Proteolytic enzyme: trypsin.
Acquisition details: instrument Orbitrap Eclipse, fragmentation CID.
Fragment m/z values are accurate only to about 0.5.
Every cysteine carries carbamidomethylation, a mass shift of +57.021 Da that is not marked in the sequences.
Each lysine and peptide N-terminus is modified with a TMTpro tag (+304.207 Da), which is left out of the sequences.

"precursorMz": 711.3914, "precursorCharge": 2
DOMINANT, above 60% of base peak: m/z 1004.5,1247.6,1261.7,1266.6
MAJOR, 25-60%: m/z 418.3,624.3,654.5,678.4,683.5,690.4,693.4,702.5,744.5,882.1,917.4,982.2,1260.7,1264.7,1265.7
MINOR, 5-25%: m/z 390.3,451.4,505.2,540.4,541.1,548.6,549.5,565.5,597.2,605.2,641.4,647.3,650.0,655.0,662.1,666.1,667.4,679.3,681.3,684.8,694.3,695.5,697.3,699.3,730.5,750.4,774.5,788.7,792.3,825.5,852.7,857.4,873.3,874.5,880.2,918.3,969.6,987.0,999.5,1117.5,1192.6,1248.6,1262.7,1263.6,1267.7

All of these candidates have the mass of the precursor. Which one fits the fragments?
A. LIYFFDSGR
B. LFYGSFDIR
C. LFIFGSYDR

C fits best.

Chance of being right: 99%
Interpreted peaks: y4+ = 540.4, y5+ = 597.2, y6+ = 744.5, y7+ = 857.4, y8+ = 1004.5, b1+ = 418.3, b2+ = 565.5, b3+ = 678.4, b4+ = 825.5, b6+ = 969.6, b8+ = 1247.6, a1+ = 390.3, precursor-H2O++ = 702.5, b3+ 13C = 679.3, b8+ 13C = 1248.6